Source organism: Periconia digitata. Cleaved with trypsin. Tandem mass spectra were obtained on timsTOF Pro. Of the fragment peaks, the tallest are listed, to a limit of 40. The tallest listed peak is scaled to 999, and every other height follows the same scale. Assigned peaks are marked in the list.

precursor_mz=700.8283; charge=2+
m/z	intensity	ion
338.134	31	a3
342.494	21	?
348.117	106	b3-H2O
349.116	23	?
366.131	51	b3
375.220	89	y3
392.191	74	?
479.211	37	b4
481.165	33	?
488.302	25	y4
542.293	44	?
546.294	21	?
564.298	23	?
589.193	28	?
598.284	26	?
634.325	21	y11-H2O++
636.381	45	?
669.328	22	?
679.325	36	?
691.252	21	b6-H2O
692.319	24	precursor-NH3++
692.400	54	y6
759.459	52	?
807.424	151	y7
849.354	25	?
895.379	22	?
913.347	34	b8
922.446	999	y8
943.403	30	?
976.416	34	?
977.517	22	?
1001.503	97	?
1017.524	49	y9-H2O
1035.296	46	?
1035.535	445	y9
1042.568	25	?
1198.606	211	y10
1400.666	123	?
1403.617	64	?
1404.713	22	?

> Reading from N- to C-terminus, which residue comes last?
Lysine [K].

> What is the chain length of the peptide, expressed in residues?
Residue count: 12.

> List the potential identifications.
DSYLDDGFILDK (very strong, 99%)

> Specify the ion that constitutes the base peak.
It is y8 at m/z 922.446: the last 8 residues (DDGFILDK), charge 1+.

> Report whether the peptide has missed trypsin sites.
No.